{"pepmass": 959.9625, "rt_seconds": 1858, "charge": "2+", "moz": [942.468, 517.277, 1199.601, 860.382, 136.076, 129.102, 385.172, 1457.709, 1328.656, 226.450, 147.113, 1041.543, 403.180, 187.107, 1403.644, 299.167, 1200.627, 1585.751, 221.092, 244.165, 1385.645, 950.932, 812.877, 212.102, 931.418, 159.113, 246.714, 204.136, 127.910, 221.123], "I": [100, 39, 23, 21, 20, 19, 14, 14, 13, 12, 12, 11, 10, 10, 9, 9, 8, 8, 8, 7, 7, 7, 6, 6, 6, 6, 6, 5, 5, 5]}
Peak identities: y1 +K 147.113, y4 +PSW 517.277, y8 942.468, y9 +V 1041.543, y11 +GT 1199.601, y12 +E 1328.656, y13 +E 1457.709, y15 +GA 1585.751, y1-H2O 129.102, b9-H2O 860.382, b14-NH3 1385.645, int. YG 221.092, immonium Y 136.076
Interpretation: VAYGAEEGTVPAEQPSWK
P(correct): 0.90
Modified residues: none
Calculated monoisotopic mass: 1917.9109 Da
Intensity explained: 69%
Bond coverage: 8 of 17
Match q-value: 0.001
Residues whose order the peaks leave open: V1-Y3, G4-A5, G8-T9, P11-Q14, P15-W17

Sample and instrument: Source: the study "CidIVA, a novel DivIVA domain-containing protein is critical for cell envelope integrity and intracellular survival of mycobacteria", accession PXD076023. FLAG immunoprecipitation from cell lysates; reduction with TCEP, alkylation with iodoacetamide, trypsin digestion 16 h at 37 °C, C18 cleanup; LC-MS/MS on Orbitrap, Proteome Discoverer results. Experimental condition: organism: Mycobacterium smegmatis; material: cell lysate immunoprecipitate; treatment: anti-FLAG pull-down; time: 12 h growth. The protease here was trypsin. Fragmentation by HCD; spectra measured on orbitrap.